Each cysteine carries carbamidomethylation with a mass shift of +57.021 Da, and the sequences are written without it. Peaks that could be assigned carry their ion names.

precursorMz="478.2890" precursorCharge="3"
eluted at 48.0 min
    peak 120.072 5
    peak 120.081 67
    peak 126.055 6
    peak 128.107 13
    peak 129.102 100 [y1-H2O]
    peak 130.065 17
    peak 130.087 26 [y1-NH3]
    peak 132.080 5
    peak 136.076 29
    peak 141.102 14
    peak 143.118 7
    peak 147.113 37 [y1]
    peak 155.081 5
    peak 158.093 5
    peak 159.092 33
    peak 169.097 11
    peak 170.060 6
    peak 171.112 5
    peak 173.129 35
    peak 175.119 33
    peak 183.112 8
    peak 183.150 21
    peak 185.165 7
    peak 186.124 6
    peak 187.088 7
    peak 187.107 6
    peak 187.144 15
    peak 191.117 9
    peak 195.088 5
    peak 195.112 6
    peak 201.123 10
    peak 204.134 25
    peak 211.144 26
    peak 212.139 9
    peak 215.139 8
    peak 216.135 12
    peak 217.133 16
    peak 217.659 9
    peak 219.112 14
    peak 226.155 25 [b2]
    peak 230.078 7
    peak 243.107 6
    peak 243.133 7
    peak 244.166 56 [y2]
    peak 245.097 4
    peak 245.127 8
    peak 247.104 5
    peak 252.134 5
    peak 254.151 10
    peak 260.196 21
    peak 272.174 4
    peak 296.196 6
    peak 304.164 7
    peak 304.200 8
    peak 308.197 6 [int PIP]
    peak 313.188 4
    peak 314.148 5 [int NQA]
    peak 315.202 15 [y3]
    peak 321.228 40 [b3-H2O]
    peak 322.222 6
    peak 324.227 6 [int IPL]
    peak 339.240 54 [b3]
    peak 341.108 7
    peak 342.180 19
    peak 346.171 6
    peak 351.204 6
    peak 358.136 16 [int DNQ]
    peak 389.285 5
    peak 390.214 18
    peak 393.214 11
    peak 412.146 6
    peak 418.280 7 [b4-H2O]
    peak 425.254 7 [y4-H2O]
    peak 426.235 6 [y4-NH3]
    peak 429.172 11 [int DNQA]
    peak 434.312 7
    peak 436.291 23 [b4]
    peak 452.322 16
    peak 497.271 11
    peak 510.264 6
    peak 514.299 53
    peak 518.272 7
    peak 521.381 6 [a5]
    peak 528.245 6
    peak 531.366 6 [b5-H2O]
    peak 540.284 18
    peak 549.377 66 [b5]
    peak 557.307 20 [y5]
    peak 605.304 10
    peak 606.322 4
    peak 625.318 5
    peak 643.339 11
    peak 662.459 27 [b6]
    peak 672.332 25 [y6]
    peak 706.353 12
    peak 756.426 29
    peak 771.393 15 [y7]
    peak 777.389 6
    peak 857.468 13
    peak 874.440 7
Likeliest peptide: KPIPLIVDNQAPK, probability 0.99
Formula: C66H113N17O18 | Calculated monoisotopic mass: 1431.8449 Da | Error: +0.2 ppm | Explained intensity: 40% | Bonds covered: 10 of 12 | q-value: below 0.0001 | Taxon: Proteus mirabilis | Neutral mass: 1431.845 Da | Order taken from the database: K1-P2, N9-Q10

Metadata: The study covers Candida albicans and Proteus mirabilis HI4320. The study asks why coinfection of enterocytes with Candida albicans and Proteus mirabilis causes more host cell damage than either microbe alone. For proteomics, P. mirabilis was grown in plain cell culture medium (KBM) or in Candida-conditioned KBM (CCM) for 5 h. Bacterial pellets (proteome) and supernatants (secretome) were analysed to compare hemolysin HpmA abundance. Sample conditions: strain: HI4320; medium: KBM cell culture medium; treatment: none (unconditioned medium); time: 5 h. Proteolytic enzyme: trypsin. Data acquired on Q Exactive HF.